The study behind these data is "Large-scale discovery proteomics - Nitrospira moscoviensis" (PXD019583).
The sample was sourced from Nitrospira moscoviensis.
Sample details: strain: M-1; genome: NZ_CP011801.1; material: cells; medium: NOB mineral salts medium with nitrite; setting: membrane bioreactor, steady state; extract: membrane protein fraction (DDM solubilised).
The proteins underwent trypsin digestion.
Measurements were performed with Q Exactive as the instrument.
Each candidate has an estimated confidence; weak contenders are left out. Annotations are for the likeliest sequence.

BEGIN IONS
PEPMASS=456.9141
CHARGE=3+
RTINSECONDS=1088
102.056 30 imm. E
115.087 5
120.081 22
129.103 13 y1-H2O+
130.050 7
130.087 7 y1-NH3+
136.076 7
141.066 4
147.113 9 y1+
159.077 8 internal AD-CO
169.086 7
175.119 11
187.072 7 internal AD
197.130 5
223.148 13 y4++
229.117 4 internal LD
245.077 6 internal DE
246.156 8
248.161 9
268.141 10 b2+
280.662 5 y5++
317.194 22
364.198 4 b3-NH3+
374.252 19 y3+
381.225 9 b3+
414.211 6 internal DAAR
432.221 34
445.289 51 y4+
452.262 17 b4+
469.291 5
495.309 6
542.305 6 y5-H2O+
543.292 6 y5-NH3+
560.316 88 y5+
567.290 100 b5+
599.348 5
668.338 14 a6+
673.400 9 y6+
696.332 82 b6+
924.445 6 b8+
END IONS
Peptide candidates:
1. [Gln->pyro-Glu]-QRLADELDAARK 99%
Modifications: cyclisation to pyroglutamate on the N-terminus; Chemical formula: C57H97N19O20; Mass error: +3.5 ppm; Intensity explained: 77%; Bond coverage: 9 of 11; Protein's organism: Nitrospira moscoviensis; Measured neutral mass: 1367.720 Da; Residues whose order the peaks leave open: Q1-R2, A10-R11